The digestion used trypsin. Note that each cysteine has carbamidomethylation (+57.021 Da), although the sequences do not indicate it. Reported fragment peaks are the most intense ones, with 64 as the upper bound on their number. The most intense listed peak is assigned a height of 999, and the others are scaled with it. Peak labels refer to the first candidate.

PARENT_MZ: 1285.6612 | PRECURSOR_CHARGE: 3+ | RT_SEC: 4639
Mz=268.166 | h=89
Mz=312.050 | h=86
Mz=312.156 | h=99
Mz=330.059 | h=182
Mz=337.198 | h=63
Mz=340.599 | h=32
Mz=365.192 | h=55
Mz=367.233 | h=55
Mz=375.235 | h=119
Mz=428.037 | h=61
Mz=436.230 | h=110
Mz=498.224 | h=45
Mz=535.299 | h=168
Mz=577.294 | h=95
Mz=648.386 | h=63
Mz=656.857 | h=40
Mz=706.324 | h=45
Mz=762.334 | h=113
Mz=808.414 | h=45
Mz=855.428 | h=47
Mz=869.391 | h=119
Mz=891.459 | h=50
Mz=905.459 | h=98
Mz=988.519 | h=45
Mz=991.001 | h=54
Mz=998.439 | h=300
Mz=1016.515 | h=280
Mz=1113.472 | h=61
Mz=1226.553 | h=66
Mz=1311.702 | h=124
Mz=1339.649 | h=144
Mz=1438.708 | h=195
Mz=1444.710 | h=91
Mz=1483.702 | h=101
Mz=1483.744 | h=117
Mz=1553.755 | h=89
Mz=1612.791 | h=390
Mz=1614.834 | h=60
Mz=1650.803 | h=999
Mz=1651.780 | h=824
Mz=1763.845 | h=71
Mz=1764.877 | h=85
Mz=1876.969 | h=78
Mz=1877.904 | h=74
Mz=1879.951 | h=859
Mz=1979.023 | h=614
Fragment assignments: 268.17 is int PVA | 312.16 is int PDV | 337.20 is a4 | 365.19 is b4 | 367.23 is int PVAV | 375.24 is y3 | 436.23 is b5 | 535.30 is b6 | 577.29 is y5 | 648.39 is b7 | 808.41 is b8 | 855.43 is b17^2 | 869.39 is y7 | 988.52 is y17^2 | 998.44 is y8 | 1016.52 is b10 | 1113.47 is y9 | 1226.55 is y10 | 1311.70 is b13 | 1339.65 is y11 | 1438.71 is y12 | 1483.74 is b15 | 1553.76 is y13 | 1612.79 is b16 | 1650.80 is y14 | 1763.85 is y15 | 1876.97 is y16 | 1879.95 is b19 | 1979.02 is b20
Suggested sequence: GLGHAVLCAHPVVGDEPVAVILPDVILDEYESDLSR
Estimated confidence: 99%
Calculated mass: 3853.9560 Da; Precursor mass error: +1.5 ppm; Share of listed intensity explained: 73%; Bonds covered: 23 of 35